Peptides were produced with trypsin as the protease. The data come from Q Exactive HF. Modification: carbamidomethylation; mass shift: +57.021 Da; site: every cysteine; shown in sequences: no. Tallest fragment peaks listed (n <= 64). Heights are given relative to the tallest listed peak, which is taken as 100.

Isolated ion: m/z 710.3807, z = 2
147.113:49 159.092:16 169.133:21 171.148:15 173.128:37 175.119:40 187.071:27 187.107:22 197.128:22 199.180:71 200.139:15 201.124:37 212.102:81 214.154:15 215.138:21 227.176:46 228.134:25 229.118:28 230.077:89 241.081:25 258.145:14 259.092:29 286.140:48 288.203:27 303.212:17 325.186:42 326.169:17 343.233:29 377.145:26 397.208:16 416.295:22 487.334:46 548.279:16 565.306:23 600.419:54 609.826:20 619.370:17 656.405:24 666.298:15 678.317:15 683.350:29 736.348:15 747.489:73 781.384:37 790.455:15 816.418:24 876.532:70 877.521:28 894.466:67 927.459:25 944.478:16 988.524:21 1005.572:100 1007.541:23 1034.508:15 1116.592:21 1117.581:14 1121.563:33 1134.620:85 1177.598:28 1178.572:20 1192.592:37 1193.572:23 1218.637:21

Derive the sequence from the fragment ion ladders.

Converting the precursor at m/z 710.3807 (2+) to neutral mass gives 1418.747 Da.

y-ion ladder, read starting at the C-terminus, from H2O plus a proton (19.018):
y1 147.113: +128.095 = K
y2 303.212: +156.099 = R
y3 416.295: +113.083 = L/I
y4 487.334: +71.039 = A
y5 600.419: +113.085 = L/I
y6 747.489: +147.070 = F
y7 876.532: +129.043 = E
y8 1005.572: +129.040 = E
y9 1134.620: +129.048 = E
Delta (MH+ - last y): 285.13 = possibly E + R, or V + W (order not shown)

b series | from N-terminus | start H+ (1.007):
b? 187.071: +186.064 = possibly W, or A + D, or E + G (order not shown)
b? 286.140: +99.069 = V

That gives [186.064]VEEEFLALRK; these steps do not settle the rest. Mass does not tell L from I, so L stands for either.

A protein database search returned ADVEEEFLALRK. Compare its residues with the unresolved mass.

186.064 Da is AD, whose residues add up to 186.064.
The whole peptide comes to 1418.741 Da, against 1418.747 measured.

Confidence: 99%
What each peak is:
* 147.113 = y1
* 187.071 = b2
* 258.145 = a3
* 286.140 = b3
* 303.212 = y2
* 416.295 = y3
* 487.334 = y4
* 600.419 = y5
* 747.489 = y6
* 876.532 = y7
* 1005.572 = y8
* 1117.581 = y9-NH3
* 1134.620 = y9